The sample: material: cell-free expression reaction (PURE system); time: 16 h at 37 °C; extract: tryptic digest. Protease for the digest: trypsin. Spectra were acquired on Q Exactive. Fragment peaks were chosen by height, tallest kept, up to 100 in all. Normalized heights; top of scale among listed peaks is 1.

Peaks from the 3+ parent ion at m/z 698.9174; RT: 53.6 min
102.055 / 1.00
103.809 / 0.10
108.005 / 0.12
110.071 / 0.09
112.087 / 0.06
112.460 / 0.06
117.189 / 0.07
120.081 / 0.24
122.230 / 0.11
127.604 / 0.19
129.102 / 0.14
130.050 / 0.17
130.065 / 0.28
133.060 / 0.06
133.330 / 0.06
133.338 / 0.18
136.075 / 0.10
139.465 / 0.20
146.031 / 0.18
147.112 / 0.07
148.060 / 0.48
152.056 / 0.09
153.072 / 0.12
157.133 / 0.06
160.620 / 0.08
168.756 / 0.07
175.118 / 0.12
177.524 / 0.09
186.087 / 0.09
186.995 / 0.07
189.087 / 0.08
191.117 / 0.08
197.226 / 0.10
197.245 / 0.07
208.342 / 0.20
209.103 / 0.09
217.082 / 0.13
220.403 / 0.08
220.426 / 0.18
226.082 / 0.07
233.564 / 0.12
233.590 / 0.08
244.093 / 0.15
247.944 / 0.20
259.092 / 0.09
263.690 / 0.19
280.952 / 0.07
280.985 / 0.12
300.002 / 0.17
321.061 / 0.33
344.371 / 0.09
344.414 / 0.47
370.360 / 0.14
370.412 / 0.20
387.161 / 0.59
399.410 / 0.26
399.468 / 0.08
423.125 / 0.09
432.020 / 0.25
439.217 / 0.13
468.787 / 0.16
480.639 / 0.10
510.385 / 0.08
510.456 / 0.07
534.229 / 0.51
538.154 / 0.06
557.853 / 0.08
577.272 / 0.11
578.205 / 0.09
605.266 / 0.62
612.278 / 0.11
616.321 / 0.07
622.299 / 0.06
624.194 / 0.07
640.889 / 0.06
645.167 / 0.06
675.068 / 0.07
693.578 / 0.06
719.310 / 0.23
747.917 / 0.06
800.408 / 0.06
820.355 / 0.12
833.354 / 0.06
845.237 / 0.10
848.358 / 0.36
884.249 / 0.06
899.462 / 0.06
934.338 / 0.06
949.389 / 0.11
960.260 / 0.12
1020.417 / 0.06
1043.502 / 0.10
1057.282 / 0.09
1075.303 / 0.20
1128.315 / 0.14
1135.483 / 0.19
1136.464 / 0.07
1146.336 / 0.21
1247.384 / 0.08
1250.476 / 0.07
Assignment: RDDFANETADDAEAGDSEE with a calcium ion in place of two protons (+37.947 Da) (unlocalised) - high, 90%
From protein: Small ribosomal subunit protein bS6 (rpsF, P0A4D1) | Protein positions: 113-131 | Precursor neutral mass: 2093.730 Da
Peak assignments:
102.06 → immonium E
112.09 → immonium R-NH3
120.08 → immonium F
130.05 → y1-H2O
148.06 → y1
259.09 → y2-H2O
387.16 → b3
534.23 → b4
577.27 → a5
605.27 → b5
645.17 → y6
719.31 → b6
820.36 → a7
845.24 → y8
848.36 → b7
949.39 → b8
960.26 → y9
1057.28 → y10-H2O
1075.30 → y10
1128.32 → y11-H2O
1146.34 → y11
1247.38 → y12
1250.48 → b11